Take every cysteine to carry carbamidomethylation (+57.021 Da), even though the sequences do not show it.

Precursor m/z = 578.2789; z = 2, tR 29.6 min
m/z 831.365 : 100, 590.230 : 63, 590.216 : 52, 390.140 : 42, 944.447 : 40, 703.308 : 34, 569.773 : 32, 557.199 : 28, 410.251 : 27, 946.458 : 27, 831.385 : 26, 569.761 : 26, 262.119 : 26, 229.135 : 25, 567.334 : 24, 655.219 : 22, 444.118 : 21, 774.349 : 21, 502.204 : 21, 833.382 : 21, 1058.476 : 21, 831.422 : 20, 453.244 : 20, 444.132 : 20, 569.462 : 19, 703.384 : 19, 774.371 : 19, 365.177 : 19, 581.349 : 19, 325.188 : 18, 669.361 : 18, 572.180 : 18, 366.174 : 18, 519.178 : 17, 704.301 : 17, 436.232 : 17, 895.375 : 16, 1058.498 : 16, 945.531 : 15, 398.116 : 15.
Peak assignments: 325.19 b3, 365.18 b4-NH3, 390.14 y2, 444.12 internal-AEY(+79.97), 453.24 b5, 519.18 y3, 557.20 internal-IAEY(+79.97), 569.76 precursor-NH3++, 590.22 y4, 703.31 y5, 774.35 y6, 831.37 y7, 944.45 y8, 1058.50 y9
Candidates: {"PNLGAIAEY(+79.97)K": "99%"}
PTMs: phosphorylation on Y9
Precursor mass error: +5.1 ppm
Explained intensity: 44%
Protein: Structural maintenance of chromosomes protein 4 (SMC4, Q9NTJ3)
Protein positions: 1088-1097
Neutral mass: 1154.543 Da
Residues whose order the peaks leave open: Y9-K10

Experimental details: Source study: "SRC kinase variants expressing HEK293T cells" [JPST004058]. The biological material was derived from Homo sapiens. Cleavage enzyme: trypsin.